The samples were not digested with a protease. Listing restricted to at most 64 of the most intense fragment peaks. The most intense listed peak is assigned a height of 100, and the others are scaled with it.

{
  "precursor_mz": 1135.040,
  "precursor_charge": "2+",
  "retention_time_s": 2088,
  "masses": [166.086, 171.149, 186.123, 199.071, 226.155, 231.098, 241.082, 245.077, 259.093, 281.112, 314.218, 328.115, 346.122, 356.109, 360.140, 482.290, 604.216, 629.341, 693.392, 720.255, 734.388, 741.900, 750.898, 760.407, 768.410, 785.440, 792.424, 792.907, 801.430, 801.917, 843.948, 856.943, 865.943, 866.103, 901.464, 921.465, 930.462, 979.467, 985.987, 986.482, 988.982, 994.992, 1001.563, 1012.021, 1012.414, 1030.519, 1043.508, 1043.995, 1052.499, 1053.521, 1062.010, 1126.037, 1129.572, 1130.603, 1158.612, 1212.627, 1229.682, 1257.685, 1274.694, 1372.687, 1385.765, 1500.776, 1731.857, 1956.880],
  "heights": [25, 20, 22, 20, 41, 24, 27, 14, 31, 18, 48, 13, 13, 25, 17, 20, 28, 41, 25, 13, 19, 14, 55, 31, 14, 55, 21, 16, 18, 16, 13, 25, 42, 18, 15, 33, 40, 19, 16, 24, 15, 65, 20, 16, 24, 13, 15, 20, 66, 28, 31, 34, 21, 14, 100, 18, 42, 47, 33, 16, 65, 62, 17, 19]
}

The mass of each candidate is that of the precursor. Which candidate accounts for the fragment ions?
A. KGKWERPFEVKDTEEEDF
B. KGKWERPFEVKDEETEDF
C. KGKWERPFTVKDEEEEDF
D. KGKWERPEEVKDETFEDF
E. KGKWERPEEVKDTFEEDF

A
The b and y ions that match come to 18 for A, 16 for B, 13 for C, 11 for D and 12 for E.

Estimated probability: 0.99
Fragment matches: y1 at 166.086 | b2 at 186.123 | int(TE) at 231.098 | int(EE-H2O) at 241.082 | int(ED) at 245.077 | int(EE) at 259.093 | y2 at 281.112 | b3 at 314.218 | int(DTE-H2O) at 328.115 | int(DTE) at 346.122 | int(TEE) at 360.140 | b4-H2O at 482.290 | b5 at 629.341 | b11 2+ at 693.392 | b12-H2O 2+ at 741.900 | b12 2+ at 750.898 | b6-NH3 at 768.410 | b6 at 785.440 | b13-H2O 2+ at 792.424 | b13-NH3 2+ at 792.907 | b13 2+ at 801.430 | b14-H2O 2+ at 856.943 | b14 2+ at 865.943 | b15-H2O 2+ at 921.465 | b15 2+ at 930.462 | b16-H2O 2+ at 985.987 | b16-NH3 2+ at 986.482 | b16 2+ at 994.992 | y8 at 1012.414 | b17-H2O 2+ at 1043.508 | b17-NH3 2+ at 1043.995 | b17 2+ at 1052.499 | p-H2O 2+ at 1126.037 | a9 at 1130.603 | b9 at 1158.612 | a10 at 1229.682 | b10 at 1257.685 | b11 at 1385.765 | b12 at 1500.776